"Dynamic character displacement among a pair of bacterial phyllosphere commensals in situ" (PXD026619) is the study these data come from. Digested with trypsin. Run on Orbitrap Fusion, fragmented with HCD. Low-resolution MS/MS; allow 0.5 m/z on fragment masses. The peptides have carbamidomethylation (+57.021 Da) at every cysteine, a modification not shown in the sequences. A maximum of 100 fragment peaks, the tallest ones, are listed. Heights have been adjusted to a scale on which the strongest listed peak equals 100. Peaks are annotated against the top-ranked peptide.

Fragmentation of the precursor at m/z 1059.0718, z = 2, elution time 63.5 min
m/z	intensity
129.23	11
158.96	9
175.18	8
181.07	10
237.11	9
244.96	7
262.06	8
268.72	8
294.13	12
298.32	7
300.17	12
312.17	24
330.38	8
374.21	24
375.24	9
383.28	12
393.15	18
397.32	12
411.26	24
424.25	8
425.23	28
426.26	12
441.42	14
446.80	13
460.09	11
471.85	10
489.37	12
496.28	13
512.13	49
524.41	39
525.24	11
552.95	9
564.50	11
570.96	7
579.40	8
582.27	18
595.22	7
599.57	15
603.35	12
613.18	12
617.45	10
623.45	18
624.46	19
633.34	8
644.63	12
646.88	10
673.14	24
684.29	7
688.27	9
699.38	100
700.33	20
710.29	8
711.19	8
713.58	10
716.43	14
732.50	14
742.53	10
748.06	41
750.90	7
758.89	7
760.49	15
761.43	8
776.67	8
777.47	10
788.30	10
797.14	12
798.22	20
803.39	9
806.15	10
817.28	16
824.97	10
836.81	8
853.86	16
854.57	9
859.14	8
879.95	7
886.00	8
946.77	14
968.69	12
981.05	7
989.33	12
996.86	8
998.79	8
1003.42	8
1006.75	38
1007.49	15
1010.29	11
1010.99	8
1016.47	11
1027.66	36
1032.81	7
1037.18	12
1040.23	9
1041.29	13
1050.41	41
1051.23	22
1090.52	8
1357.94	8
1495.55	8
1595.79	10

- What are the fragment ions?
  175.18  y1+
374.21  y4+
489.37  y5+
699.38  y7+
1027.66  y10+
748.06  y15++
298.32  b3+
411.26  b4+
524.41  b5+
623.45  b6+
760.49  b7+
1090.52  b11+
742.53  b7-H2O+
383.28  a4+
496.28  a5+
732.50  a7+
1050.41  precursor-H2O++
525.24  b5+ iso1
700.33  y7+ iso1
761.43  b7+ iso1

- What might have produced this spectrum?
  VPTLIVHGTGDQTVPIDAAGR (prob. 99%)

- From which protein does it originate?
  Alpha/beta hydrolase (N4G62_00840, A0ABU5LKW0, Sphingomonas sanguinis), residues 215 to 235.

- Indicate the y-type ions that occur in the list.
  y1, y4, y5, y7, y10 and y15.